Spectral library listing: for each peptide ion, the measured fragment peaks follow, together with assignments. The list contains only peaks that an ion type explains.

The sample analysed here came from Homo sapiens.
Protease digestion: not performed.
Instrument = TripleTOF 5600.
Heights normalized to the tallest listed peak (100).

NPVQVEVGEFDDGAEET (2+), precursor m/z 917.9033
120.083 41 imm(F)
231.100 100 y2-H2O
288.083 25 internal-DDG
293.163 32 b3-H2O
294.145 47 b3-NH3
311.173 46 b3
421.213 14 b4-H2O
422.205 31 b4-NH3
435.156 21 internal-FDDG
439.231 63 b4
521.275 24 b5-NH3
538.301 49 b5
553.299 14 internal-PVQVE
667.337 33 b6
766.416 50 b7
823.438 21 b8
952.478 55 b9
1069.408 13 y10
1099.525 13 b10
1386.624 20 b13
Confidence: very strong

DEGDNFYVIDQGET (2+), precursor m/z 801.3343
245.078 100 b2
288.114 45 y3-H2O
301.115 42 internal-DQG
417.129 45 b4
430.159 88 internal-DQGE
531.174 67 b5
549.209 80 y5
644.278 53 y6-H2O
678.231 65 b6
841.296 85 b7
923.338 73 b8-NH3
940.371 87 b8
1036.407 44 b9-NH3
1053.459 91 b9
1053.481 60 y9-H2O
Confidence: very strong

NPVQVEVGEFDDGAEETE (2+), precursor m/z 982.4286
120.083 42 imm(F)
148.059 44 y1
212.104 27 b2
231.094 37 y2-H2O
249.105 100 y2
294.145 41 b3-NH3
311.169 61 b3
360.137 26 y3-H2O
422.205 64 b4-NH3
439.228 60 b4
521.271 24 b5-NH3
538.296 83 b5
649.326 39 b6-H2O
667.339 52 b6
766.406 30 b7
823.419 20 b8
952.469 21 b9
Confidence: very strong

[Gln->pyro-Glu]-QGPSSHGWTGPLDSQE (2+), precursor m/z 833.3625
259.091 49 y2-NH3
276.120 58 y2
326.174 45 internal-PLD
346.127 31 y3-NH3
383.196 33 internal-GPLD
549.240 34 a6
559.227 38 b6-H2O
577.233 75 b6
634.258 96 b7
688.320 34 y6
745.340 30 y7
792.341 93 a8
820.335 65 b8
903.369 100 b9-H2O
921.387 36 b9
960.391 76 b10-H2O
978.412 53 b10
1188.549 74 b12
1303.567 50 b13
1390.591 29 b14
Confidence: very strong